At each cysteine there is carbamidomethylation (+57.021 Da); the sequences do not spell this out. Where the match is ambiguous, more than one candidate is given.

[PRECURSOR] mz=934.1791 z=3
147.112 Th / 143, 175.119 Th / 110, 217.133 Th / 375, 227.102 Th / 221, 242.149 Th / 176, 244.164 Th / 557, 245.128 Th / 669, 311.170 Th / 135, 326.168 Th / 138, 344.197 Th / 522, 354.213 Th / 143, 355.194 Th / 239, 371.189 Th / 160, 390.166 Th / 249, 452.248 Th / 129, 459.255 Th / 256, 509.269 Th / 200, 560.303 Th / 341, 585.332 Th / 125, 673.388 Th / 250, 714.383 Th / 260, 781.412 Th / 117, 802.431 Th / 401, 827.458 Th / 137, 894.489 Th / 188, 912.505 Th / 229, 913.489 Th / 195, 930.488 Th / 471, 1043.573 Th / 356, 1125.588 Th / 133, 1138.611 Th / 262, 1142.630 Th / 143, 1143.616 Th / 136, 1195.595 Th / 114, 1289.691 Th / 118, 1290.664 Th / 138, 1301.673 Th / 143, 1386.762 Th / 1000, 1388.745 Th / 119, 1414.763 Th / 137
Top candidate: ALGSISVGNLPEYLPFVLQEITSQPK (near certain)
PTMs: none
Chemical formula: C129H206N30O39
Intensity explained: 80%
Bonds covered: 14 of 25
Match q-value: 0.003
Observed mass: 2799.515 Da
Peptide ends: one end was not made by the enzyme
Residues whose order the peaks leave open: A1-G3, S4-L10, P11-E12, P15-F16, S23-Q24
What each peak is:
147.112: y1
217.133: internal-PF-CO
227.102: internal-PE
242.149: b3
244.164: y2
245.128: internal-PF
311.170: b4-H2O
344.197: internal-PFV
354.213: y3-H2O
355.194: y3-NH3
371.189: internal-LQE
390.166: internal-PEY
459.255: y4
560.303: y5
673.388: y6
714.383: internal-PFVLQE
781.412: b9-H2O
802.431: y7
912.505: b10
930.488: y8
1043.573: y9
1138.611: b12
1142.630: y10
1301.673: b13
1386.762: y12
1414.763: b14

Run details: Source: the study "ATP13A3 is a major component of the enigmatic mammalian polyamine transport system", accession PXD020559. The sample was obtained from Cricetulus griseus. The study asks why mutant Chinese hamster ovary cells (CHO-MG) take up less polyamine and resist the polyamine synthesis inhibitor MGBG. Label-free membrane proteomics compared four biological replicates each of wild-type CHO and CHO-MG cells, alongside genome sequencing and knockdown or complementation of ATP13A3. The sample: strain: CHO cells; material: cells; extract: membrane fraction. Enzyme used for proteolysis: trypsin. Instrument used: Q Exactive HF. These are deconvoluted peaks, so an ion of higher charge, the precursor included, can appear at its 1+ m/z.